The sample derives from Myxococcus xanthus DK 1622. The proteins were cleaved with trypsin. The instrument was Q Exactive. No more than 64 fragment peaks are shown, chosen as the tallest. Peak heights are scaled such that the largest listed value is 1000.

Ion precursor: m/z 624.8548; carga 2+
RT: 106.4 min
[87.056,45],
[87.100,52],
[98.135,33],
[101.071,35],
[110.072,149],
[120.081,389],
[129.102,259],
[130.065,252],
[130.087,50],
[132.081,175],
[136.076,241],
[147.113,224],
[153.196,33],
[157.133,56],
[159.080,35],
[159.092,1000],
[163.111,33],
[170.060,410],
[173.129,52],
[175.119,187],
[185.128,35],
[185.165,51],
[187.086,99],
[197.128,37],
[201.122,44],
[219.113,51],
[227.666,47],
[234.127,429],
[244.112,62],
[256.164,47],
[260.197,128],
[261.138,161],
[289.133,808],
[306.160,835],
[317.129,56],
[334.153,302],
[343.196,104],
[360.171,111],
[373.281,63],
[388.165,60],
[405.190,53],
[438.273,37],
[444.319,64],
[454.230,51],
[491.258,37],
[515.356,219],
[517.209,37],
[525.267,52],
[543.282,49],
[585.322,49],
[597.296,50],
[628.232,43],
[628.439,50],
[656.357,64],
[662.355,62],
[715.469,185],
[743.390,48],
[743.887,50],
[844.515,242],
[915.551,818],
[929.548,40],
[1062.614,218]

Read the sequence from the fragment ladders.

In neutral form, the 2+ precursor at m/z 624.8548 has a mass of 1247.695 Da.

y ions, from the C-terminus, starting at water plus a proton (19.018):
y1 147.113: +128.095 = K
y2 260.197: +113.084 = L/I
y3 373.281: +113.084 = L/I
y4 444.319: +71.038 = A
y5 515.356: +71.037 = A
y6 628.439: +113.083 = L/I
y7 715.469: +87.030 = S
y8 844.515: +129.046 = E
y9 915.551: +71.036 = A
y10 1062.614: +147.063 = F
Delta (MH+ - last y): 186.09 = W

b series from the N-terminal end, starting value H+ (1.007):
b2 334.153: +333.146 = a gap that could be F + W
b3 405.190: +71.037 = A

The matching sequence is WFAESLAALLK, which has a calculated mass of 1247.691 Da. The mass differences alone cannot distinguish L from I.

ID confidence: confident, 99%
Matched peaks: y1 (147.113), y2 (260.197), y3 (373.281), y4 (444.319), y5 (515.356), y6 (628.439), y7 (715.469), y8 (844.515), y9 (915.551), y10 (1062.614), b2 (334.153), b3 (405.190), y1-18 (129.102), y1-17 (130.087), a2 (306.160), int. LA-28 (157.133), int. SL-28 (173.129), int. LA (185.128), int. SL (201.122), int. FA (219.113), int. LAA (256.164), int. SLAA (343.196), immonium F (120.081), immonium W (159.092)